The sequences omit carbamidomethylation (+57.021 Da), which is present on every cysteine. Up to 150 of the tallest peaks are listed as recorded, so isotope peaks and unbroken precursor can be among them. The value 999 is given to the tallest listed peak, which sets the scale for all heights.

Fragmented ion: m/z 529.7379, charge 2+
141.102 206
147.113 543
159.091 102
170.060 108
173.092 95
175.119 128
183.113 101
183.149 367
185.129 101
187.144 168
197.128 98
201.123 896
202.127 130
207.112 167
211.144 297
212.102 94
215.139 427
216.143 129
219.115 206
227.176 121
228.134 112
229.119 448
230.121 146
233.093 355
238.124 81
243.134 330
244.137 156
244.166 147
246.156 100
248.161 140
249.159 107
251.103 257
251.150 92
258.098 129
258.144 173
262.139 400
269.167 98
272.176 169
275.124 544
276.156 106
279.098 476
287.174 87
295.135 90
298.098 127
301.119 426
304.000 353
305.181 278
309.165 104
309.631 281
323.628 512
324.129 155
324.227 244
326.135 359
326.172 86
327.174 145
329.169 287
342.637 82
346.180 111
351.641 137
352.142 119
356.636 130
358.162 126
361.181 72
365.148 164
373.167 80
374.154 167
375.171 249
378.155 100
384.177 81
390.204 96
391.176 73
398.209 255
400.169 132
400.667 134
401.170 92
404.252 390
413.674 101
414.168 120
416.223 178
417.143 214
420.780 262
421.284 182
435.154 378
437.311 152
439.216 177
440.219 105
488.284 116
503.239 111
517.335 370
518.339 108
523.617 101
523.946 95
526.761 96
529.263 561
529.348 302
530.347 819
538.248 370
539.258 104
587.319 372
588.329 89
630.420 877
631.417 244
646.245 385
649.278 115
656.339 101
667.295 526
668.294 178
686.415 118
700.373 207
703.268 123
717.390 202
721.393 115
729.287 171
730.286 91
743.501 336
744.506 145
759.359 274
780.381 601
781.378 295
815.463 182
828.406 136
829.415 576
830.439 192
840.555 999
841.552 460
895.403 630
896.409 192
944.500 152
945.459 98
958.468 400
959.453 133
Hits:
  YDIEFEDK (prob. 0.99)
Modifications: none | Monoisotopic mass: 1057.4604 Da | Mass error: +0.8 ppm | Share of listed intensity explained: 16% | From protein: Neural cell adhesion molecule L1 (L1CAM, A0A3Q1MLS9) | Protein's organism: Bos taurus | Neutral mass: 1057.461 Da | Residues the ladder does not order: none
Fragment annotation:
895.403,y7
780.381,y6
147.113,y1
667.295,y5
279.098,b2
262.139,y2
538.248,y4
781.378,y6 M+1
251.103,a2
896.409,y7 M+1
668.294,y5 M+1
374.154,y3-NH3
649.278,y5-H2O
373.167,y3-H2O
391.176,y3
Further peaks fit a co-eluting peptide: IEEVVLEAR [z=2] - y1 175.119, b2 243.134, y2 246.156, y4 488.284, y6 686.415, y7 815.463, y8 944.500

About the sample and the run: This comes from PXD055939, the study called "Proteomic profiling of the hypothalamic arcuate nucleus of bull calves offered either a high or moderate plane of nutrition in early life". This sample is of Bos taurus origin. Experimental condition: material: hypothalamic arcuate nucleus. Digestion was done with trypsin. Which instrument and fragmentation? Q Exactive HF and HCD.